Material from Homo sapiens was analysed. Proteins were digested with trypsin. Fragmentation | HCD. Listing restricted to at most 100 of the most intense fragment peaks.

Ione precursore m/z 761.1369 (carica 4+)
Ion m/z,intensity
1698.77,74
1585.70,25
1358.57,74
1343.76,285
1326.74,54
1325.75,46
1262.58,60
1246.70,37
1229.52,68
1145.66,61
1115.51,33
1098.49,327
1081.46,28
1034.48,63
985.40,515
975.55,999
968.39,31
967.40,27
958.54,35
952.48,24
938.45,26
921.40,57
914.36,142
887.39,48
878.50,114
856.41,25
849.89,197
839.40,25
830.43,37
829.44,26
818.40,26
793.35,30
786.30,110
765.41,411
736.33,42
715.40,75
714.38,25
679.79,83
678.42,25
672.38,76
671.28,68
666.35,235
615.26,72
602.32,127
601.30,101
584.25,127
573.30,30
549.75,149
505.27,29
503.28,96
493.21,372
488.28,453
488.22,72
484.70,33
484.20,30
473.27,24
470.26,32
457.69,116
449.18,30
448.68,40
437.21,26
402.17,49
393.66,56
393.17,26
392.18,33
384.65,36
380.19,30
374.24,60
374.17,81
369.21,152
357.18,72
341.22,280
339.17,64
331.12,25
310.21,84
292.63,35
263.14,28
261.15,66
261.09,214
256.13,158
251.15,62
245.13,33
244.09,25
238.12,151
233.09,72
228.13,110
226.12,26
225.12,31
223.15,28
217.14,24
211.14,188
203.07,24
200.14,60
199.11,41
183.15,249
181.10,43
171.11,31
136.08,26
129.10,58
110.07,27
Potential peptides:
- HLEGM(+15.99)SDQAIMELNLPTGIPIVYELNK [near certain, 99%]
Mods: oxidation on M5
Calculated mass: 3040.5249 Da
Error: -2.1 ppm
Bonds covered: 23 of 26
Protein match: Phosphoglycerate mutase 2 (PGAM2, P15259)
Position in protein: 196-222
Taxon: Homo sapiens
Observed mass: 3040.518 Da
Stretches of unproven order: H1-L2, G18-I19, N26-K27
Peak assignments:
- immonium H, 110.07
- y1-H2O, 129.10
- immonium Y, 136.08
- int(GI), 171.11
- int(PT-H2O), 181.10
- int(LP-CO), 183.15
- int(PT), 199.11
- int(LN-CO), 200.14
- int(SD), 203.07
- int(LP), 211.14
- int(IM-CO), 217.14
- a2, 223.15
- int(LN), 228.13
- int(ME-CO), 233.09
- int(PTG-H2O), 238.12
- int(DQ), 244.09
- int(IM), 245.13
- b2, 251.15
- int(PTG), 256.13
- int(ME), 261.09
- y2, 261.15
- int(VY), 263.14
- b5^2, 292.63
- int(PIV), 310.21
- int(SDQ), 331.12
- int(ELN-H2O), 339.17
- int(LNL), 341.22
- int(ELN), 357.18
- int(LPTG), 369.21
- int(IME), 374.17
- y3, 374.24
- b3, 380.19
- b7-H2O^2, 384.65
- int(VYE), 392.18
- b7^2, 393.66
- b4, 437.21
- b8-H2O^2, 448.68
- b8-NH3^2, 449.18
- b8^2, 457.69
- int(ELNL), 470.26
- int(PIVY), 473.27
- b9-H2O^2, 484.20
- b9-NH3^2, 484.70
- int(MELN), 488.22
- y8^2, 488.28
- b9^2, 493.21
- y4, 503.28
- int(IVYE), 505.27
- b10^2, 549.75
- b5, 584.25
- int(PIVYE), 602.32
- b11^2, 615.26
- y5, 666.35
- b6, 671.28
- y12^2, 672.38
- b12^2, 679.79
- int(PIVYEL), 715.40
- b13^2, 736.33
- y6, 765.41
- b7, 786.30
- b14^2, 793.35
- b15^2, 849.89
- y7, 878.50
- b8, 914.36
- b9-CH4SO, 921.40
- b9-H2O, 967.40
- y8, 975.55
- b9, 985.40
- b10-NH3, 1081.46
- b10, 1098.49
- y10, 1145.66
- b11, 1229.52
- y11, 1246.70
- y12-H2O, 1325.75
- y12-NH3, 1326.74
- y12, 1343.76
- b12, 1358.57
- b14, 1585.70
- b15, 1698.77